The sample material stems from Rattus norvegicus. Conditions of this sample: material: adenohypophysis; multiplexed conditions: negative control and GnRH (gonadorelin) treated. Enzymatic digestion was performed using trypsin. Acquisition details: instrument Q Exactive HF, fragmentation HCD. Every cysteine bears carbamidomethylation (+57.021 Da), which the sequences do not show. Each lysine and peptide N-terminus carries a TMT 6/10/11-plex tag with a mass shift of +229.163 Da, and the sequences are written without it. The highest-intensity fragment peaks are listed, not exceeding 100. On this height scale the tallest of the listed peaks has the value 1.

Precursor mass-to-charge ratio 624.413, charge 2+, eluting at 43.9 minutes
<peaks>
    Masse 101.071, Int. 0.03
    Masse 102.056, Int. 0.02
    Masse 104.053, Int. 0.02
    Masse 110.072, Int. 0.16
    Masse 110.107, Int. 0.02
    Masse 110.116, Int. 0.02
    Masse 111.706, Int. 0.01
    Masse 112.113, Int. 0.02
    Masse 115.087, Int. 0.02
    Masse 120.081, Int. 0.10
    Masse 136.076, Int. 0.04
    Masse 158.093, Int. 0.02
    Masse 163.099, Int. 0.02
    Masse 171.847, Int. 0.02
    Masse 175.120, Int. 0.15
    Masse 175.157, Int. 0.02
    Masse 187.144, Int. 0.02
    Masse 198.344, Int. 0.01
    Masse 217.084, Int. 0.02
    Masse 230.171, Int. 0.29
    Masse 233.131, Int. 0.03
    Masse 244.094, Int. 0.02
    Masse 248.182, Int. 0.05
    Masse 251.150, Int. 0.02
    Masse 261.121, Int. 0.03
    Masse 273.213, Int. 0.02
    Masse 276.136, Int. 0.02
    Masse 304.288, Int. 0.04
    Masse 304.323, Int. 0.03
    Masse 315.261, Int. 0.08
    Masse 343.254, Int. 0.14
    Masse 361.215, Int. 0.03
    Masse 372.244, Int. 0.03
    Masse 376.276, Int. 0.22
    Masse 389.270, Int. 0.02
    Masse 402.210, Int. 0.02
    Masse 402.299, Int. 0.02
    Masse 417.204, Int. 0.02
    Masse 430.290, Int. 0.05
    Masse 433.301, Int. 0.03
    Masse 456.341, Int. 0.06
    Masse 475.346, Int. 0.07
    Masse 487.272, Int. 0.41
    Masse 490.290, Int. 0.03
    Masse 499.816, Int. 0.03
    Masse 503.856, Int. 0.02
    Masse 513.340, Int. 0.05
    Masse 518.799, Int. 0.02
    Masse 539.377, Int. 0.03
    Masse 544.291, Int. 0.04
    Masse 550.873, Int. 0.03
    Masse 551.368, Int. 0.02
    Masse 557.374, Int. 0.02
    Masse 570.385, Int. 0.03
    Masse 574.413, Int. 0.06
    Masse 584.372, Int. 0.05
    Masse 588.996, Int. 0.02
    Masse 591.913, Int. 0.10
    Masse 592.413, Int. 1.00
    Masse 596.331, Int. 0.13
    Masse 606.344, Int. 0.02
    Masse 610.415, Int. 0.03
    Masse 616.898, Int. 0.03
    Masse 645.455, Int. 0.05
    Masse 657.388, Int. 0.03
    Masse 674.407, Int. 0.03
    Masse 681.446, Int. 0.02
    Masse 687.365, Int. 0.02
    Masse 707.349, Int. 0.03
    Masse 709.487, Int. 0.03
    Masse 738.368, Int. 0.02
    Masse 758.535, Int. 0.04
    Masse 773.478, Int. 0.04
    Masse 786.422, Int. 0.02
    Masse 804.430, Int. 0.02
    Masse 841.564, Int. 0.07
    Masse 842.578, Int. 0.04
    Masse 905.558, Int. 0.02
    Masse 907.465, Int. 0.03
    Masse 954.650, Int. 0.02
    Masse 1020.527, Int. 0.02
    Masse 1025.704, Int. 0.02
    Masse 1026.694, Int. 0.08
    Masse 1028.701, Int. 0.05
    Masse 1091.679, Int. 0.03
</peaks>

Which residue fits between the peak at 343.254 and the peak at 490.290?
That is a gap of 147.036, so it matches methionine (M) with oxidation (residue mass 147.035).

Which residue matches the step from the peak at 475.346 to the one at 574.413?
Peak-to-peak difference 99.067; matches valine (V), residue mass 99.068.

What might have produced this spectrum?
LM[Oxidation]LAVVK [99%]

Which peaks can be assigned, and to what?
104.053: M immonium, 230.171: tag ion, 315.261: a1, 343.254: b1, 376.276: y1, 475.346: y2, 490.290: b2, 539.377: b3-64, 574.413: y3, 592.413: precursor-64(2+), 610.415: b4-64, 645.455: y4, 674.407: b4, 758.535: y5, 773.478: b5, 905.558: y6

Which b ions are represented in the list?
b1, b2, b4 and b5.

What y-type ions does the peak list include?
y1, y2, y3, y4, y5 and y6.

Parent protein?
Annexin A6 (Anxa6, P48037), residues 241 to 247 (other genes whose proteins hold it: 1).

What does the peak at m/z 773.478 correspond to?
For m/z 773.478, the assignment is b5: the first 5 residues (LMLAV), charge 1+.